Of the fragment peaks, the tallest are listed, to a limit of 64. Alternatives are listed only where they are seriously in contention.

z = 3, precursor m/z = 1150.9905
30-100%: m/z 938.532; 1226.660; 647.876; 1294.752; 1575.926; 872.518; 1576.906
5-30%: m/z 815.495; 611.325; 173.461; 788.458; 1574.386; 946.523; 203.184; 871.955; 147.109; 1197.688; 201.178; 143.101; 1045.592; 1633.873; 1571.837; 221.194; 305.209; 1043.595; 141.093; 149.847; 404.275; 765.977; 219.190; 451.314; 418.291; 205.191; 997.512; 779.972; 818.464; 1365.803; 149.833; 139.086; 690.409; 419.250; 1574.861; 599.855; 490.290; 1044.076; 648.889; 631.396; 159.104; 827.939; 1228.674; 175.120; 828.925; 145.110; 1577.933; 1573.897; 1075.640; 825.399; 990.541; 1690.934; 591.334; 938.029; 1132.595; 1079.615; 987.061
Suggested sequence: [iTRAQ8plex]-PSRPSK[iTRAQ8plex]PTVAMDPIAPPGK[iTRAQ8plex]PQNPR (90%)
Mods: an iTRAQ 8-plex tag on the N-terminus, an iTRAQ 8-plex tag on K6 and an iTRAQ 8-plex tag on K19
Theoretical neutral mass: 3449.9697 Da
Mass error: -5.8 ppm
Explained intensity: 40%
Bonds covered: 11 of 23
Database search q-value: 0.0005
Measured neutral mass: 3449.950 Da
Order not fixed by the main ion series: P1-K6, P7-V9, P17-K19, P20-P23
Assigned peaks: b(12)(2+) = 938.53, y(9)(2+) = 647.88, y(9) = 1294.75, y(12) = 1575.93, b(11)-NH3(2+) = 872.52, b(10)(2+) = 815.50, y(5) = 611.33, y(12)(2+) = 788.46, y(8) = 1197.69, b(14)(2+) = 1043.60, b(9)(2+) = 779.97, y(10) = 1365.80, b(6)(2+) = 631.40, y(1) = 175.12, y(13) = 1690.93, y(15)-H2O(2+) = 938.03, b(13)(2+) = 987.06

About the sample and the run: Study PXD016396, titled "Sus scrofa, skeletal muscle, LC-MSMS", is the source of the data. The biological material was derived from Sus scrofa domesticus. Sample details: run type: fraction series; strain: Duroc x Landrace x Large White crossbred; material: longissimus dorsi skeletal muscle; multiplexed diets: control (1.31% lysine), lysine deficiency (0.83% lysine), lysine rescue, pooled reference; fraction: 10. The peptides come from proteins digested with trypsin. MS/MS on Orbitrap Fusion, fragmentation by HCD.